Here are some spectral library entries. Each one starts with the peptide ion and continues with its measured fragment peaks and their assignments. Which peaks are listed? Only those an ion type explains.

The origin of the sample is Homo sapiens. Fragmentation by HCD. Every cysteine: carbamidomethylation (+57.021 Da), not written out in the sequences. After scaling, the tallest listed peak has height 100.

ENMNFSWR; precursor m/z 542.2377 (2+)
* 84.045 51 (imm(E-H2O))
* 87.056 10 (imm(N))
* 102.055 41 (a1)
* 104.053 79 (imm(M))
* 120.081 22 (imm(F))
* 158.092 4 (y1-NH3)
* 159.091 20 (imm(W))
* 175.119 67 (y1)
* 207.113 12 (int FS-CO)
* 216.098 11 (a2)
* 218.096 7 (int NM-CO)
* 226.082 49 (b2-H2O)
* 227.066 8 (b2-NH3)
* 234.124 6 (int NF-CO)
* 235.107 4 (int FS)
* 244.093 51 (b2)
* 246.090 23 (int NM)
* 262.119 4 (int NF)
* 274.120 7 (int SW)
* 344.169 7 (y2-NH3)
* 357.122 19 (b3-H2O)
* 358.109 5 (b3-NH3)
* 361.200 38 (y2)
* 431.202 5 (y3-NH3)
* 448.230 92 (y3)
* 471.164 8 (b4-H2O)
* 577.286 6 (y4-H2O)
* 578.274 5 (y4-NH3)
* 595.298 94 (y4)
* 618.233 6 (b5-H2O)
* 692.314 28 (y5-NH3)
* 709.340 100 (y5)
* 823.353 8 (y6-NH3)
* 840.380 60 (y6)
* 954.421 7 (y7)
Confidence: confident, 99%

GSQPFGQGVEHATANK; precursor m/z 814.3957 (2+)
* 101.072 89 (imm(Q))
* 110.072 10 (imm(H))
* 117.067 3 (a2)
* 120.081 14 (imm(F))
* 127.051 16 (b2-H2O)
* 129.103 25 (y1-H2O)
* 130.087 6 (y1-NH3)
* 145.061 9 (b2)
* 147.113 14 (y1)
* 186.088 3 (int GQ)
* 217.134 23 (int PF-CO)
* 245.129 13 (int PF)
* 255.109 23 (b3-H2O)
* 261.157 16 (y2)
* 273.121 13 (b3)
* 302.150 5 (int PFG)
* 332.194 11 (y3)
* 370.174 6 (b4)
* 430.210 11 (int QPFG)
* 433.243 21 (y4)
* 504.280 12 (y5)
* 556.276 5 (y11++)
* 556.783 5 (y11++ iso1)
* 623.328 3 (y6-H2O)
* 629.815 4 (y12++)
* 630.310 5 (y12++ iso1)
* 641.338 19 (y6)
* 669.331 11 (y13-H2O++)
* 669.835 15 (y13-NH3++)
* 678.339 100 (y13++)
* 702.324 5 (b7)
* 733.367 13 (y14-H2O++)
* 733.862 22 (y14-NH3++)
* 742.376 4 (y14++)
* 770.385 13 (y7)
* 805.388 10 (precursor-H2O++)
* 805.890 16 (precursor-NH3++)
* 926.472 37 (y9)
* 1111.553 36 (y11)
* 1258.626 12 (y12)
* 1338.651 4 (y13-NH3)
* 1355.676 58 (y13)
Confidence: confident, 99%